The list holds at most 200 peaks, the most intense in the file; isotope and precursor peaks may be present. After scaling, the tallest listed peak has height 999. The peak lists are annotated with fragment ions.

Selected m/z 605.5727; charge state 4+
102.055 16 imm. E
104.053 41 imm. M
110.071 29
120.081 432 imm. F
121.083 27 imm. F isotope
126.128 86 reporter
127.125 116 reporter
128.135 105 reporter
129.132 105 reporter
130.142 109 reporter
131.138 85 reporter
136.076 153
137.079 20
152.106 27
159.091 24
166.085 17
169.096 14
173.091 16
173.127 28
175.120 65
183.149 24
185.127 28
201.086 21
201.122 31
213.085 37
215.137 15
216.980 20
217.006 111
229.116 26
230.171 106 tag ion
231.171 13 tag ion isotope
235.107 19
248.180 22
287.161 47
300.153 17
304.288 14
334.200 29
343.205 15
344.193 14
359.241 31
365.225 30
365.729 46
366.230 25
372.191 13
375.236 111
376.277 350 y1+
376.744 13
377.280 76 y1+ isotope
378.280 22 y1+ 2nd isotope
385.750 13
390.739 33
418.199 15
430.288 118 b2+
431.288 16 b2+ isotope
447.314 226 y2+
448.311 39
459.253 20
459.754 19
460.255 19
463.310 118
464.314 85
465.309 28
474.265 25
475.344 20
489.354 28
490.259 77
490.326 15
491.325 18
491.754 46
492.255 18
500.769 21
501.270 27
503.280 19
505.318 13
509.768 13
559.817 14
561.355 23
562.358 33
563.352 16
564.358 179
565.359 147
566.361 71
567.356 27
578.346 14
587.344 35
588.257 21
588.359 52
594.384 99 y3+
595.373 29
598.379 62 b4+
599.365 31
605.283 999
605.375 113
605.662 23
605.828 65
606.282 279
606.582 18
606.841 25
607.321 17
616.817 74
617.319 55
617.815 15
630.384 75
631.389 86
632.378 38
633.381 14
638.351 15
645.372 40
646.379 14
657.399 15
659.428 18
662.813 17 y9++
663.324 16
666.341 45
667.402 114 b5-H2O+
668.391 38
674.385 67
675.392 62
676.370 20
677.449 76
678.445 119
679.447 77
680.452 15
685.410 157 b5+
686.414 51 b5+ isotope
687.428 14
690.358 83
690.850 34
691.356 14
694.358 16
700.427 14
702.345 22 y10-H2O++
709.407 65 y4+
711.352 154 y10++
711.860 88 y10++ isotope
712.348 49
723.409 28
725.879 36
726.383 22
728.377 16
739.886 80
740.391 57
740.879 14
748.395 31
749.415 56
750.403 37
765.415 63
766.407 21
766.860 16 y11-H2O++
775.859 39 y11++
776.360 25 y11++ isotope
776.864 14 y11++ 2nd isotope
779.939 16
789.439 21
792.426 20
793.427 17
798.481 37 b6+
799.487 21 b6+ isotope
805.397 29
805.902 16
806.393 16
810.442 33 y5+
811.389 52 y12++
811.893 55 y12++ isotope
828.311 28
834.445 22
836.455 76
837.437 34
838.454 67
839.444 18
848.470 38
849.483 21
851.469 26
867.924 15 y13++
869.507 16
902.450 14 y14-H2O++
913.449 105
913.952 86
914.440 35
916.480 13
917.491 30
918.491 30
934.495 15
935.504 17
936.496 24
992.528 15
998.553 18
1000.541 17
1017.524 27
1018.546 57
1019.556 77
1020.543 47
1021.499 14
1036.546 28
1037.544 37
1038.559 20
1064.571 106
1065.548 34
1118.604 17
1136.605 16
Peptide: [+229.1629]-SLPASLAEPDFVMTDFAK[+229.1629] plus a sodium ion in place of a proton (+21.982 Da), site not determined (confidence 90%)
Organism: Rattus norvegicus
Observed mass: 2418.262 Da

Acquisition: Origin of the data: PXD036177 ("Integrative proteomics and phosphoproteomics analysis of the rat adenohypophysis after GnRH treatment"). Source organism: Rattus norvegicus. Experimental condition: material: adenohypophysis; multiplexed conditions: negative control and GnRH (gonadorelin) treated. Peptides were produced with trypsin as the protease. Tandem mass spectra were obtained on Q Exactive HF by means of HCD fragmentation.